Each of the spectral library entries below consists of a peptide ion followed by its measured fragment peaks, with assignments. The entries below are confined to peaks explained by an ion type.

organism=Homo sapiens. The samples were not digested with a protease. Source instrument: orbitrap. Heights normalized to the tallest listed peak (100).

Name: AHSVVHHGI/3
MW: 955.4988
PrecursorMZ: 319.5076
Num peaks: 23
72.08 65 imm(V)
86.10 76 imm(L/I)
110.07 100 imm(H)
132.10 11 y1
159.11 22 internal SV-CO
181.11 11 a2
187.11 7 internal SV
189.12 5 y2
195.09 6 internal HG
209.10 34 b2
225.10 7 internal HS
275.13 18 internal HH
278.13 9 b3-H2O
296.14 12 b3
324.17 6 internal HSV
326.18 26 y3
367.21 4 a4
395.20 5 b4
423.24 8 internal HSVV
463.24 13 y4
494.28 5 b5
562.31 10 y5
631.34 7 b6
Certainty: 99%